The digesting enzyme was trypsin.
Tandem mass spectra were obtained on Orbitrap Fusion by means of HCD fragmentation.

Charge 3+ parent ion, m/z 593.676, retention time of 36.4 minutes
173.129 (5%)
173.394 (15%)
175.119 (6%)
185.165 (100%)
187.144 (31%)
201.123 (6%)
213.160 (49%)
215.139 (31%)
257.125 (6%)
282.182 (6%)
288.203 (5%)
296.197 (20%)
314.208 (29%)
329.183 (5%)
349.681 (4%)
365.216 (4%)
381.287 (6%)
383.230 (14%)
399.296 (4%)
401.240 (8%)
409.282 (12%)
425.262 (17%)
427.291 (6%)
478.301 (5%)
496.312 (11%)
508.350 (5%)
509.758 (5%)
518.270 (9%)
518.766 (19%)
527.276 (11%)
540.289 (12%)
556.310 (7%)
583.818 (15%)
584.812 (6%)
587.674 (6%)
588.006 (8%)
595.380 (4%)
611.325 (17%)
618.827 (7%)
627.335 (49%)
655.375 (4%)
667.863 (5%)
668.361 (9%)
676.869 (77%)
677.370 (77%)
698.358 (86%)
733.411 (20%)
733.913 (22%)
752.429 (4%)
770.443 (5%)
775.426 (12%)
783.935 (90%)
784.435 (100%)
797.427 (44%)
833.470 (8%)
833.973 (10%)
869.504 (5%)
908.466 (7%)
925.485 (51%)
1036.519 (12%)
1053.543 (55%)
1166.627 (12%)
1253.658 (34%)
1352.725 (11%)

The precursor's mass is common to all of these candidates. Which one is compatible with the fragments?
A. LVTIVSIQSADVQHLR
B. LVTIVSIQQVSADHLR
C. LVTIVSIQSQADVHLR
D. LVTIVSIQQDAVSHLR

The answer is B, LVTIVSIQQVSADHLR. Match counts for b and y ions: 18 for A, 23 for B, 18 for C and 19 for D.

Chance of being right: 0.99
Marked peaks: 173.129: int VT-CO; 175.119: y1; 185.165: a2; 187.144: int TI-CO; 201.123: int VT; 213.160: b2; 215.139: int TI; 257.125: int QQ; 288.203: y2; 296.197: b3-H2O; 314.208: b3; 329.183: int SIQ; 349.681: y6++; 399.296: a4; 401.240: int TIVS; 409.282: b4-H2O; 425.262: y3; 427.291: b4; 508.350: b5-H2O; 518.270: y9-H2O++; 518.766: y9-NH3++; 527.276: y9++; 540.289: y4; 583.818: y10++; 587.674: precursor-H2O+++; 588.006: precursor-NH3+++; 595.380: b6-H2O; 611.325: y5; 618.827: y11-NH3++; 627.335: y11++; 667.863: y12-H2O++; 668.361: y12-NH3++; 676.869: y12++; 677.370: y12++ M+1; 698.358: y6; 733.411: y13++; 733.913: y13++ M+1; 775.426: y14-NH3++; 783.935: y14++; 784.435: y14++ M+1; 797.427: y7; 833.470: y15++; 833.973: y15++ M+1; 908.466: y8-NH3; 925.485: y8; 1036.519: y9-NH3; 1053.543: y9; 1166.627: y10; 1253.658: y11; 1352.725: y12